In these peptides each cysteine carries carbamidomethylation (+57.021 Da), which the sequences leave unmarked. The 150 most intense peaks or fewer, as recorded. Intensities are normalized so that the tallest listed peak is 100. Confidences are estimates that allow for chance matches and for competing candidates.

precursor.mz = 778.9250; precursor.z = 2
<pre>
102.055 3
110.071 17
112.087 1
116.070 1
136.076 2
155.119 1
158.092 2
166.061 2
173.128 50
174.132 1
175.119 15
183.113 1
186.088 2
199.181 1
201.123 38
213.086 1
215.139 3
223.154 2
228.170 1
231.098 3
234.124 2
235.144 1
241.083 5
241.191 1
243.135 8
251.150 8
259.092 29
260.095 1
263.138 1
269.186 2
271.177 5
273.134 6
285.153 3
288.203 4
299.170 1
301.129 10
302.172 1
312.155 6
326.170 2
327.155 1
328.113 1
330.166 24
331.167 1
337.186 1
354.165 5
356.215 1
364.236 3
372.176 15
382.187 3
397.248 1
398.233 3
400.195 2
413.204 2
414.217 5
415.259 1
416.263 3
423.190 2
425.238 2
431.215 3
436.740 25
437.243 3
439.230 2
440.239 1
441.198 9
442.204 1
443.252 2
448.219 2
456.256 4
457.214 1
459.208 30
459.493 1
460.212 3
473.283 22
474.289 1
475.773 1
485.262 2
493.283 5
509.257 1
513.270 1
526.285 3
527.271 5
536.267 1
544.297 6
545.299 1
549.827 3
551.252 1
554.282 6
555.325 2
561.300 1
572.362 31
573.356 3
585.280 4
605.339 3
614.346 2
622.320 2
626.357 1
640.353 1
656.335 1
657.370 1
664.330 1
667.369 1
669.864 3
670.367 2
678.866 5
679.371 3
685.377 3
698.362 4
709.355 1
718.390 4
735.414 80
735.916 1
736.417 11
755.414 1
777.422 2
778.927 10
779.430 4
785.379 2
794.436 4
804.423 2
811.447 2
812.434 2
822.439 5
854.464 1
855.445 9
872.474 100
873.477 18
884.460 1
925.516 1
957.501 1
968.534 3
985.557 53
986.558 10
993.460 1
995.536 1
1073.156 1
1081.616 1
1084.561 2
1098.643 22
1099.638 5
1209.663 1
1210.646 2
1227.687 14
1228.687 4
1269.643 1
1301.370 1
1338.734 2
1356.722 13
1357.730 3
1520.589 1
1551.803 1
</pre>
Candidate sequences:
  SLEELLHYVGQLR 0.99
Modified residues: none
Calculated mass: 1555.8358 Da
Explained intensity: 85%
Order not shown by the fragments: S1-L2, Y8-V9
Identified fragments: 175.119 is y1, 288.203 is y2, 416.263 is y3, 473.283 is y4, 735.414 is y6, 872.474 is y7, 436.740 is y7 2+, 985.557 is y8, 493.283 is y8 2+, 1098.643 is y9, 549.827 is y9 2+, 1227.687 is y10, 614.346 is y10 2+, 1356.722 is y11, 678.866 is y11 2+, 201.123 is b2, 330.166 is b3, 459.208 is b4, 685.377 is b6, 822.439 is b7, 1084.561 is b9, 1269.643 is b11, 158.092 is y1-NH3, 271.177 is y2-NH3, 456.256 is y4-NH3, 555.325 is y5-NH3, 718.390 is y6-NH3, 855.445 is y7-NH3, 968.534 is y8-NH3, 1081.616 is y9-NH3, 1209.663 is y10-H2O, 605.339 is y10-H2O 2+, 669.864 is y11-H2O 2+, 183.113 is b2-H2O, 312.155 is b3-H2O, 441.198 is b4-H2O, 554.282 is b5-H2O, 667.369 is b6-H2O, 804.423 is b7-H2O, 173.128 is a2, 302.172 is a3, 431.215 is a4, 794.436 is a7, 778.927 is parent 2+, 186.088 is int(GQ), 215.139 is int(LE-CO), 223.154 is int(LH-CO), 231.098 is int(EE-CO), 235.144 is int(YV-CO), 241.083 is int(EE-H2O), 243.135 is int(LE), 251.150 is int(LH), 259.092 is int(EE), 263.138 is int(YV), 273.134 is int(HY-CO), 285.153 is int(VGQ), 299.170 is int(GQL), 301.129 is int(HY), 354.165 is int(LEE-H2O), 356.215 is int(ELL), 364.236 is int(LLH), 372.176 is int(LEE), 400.195 is int(HYV), 448.219 is int(YVGQ), 485.262 is int(LEEL), 102.055 is imm. E, 110.071 is imm. H, 112.087 is imm. R-NH3, 136.076 is imm. Y, 174.132 is a2 isotope, 260.095 is int(EE) isotope, 331.167 is b3 isotope, 437.243 is y7 2+ isotope, 442.204 is b4-H2O isotope, 460.212 is b4 isotope, 474.289 is y4 isotope, 670.367 is y11-H2O 2+ isotope, 679.371 is y11 2+ isotope, 736.417 is y6 isotope, 779.430 is parent 2+ isotope, 873.477 is y7 isotope, 986.558 is y8 isotope, 1099.638 is y9 isotope, 1228.687 is y10 isotope, 1357.730 is y11 isotope

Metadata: Fragmentation = HCD. Source: synthetic peptides.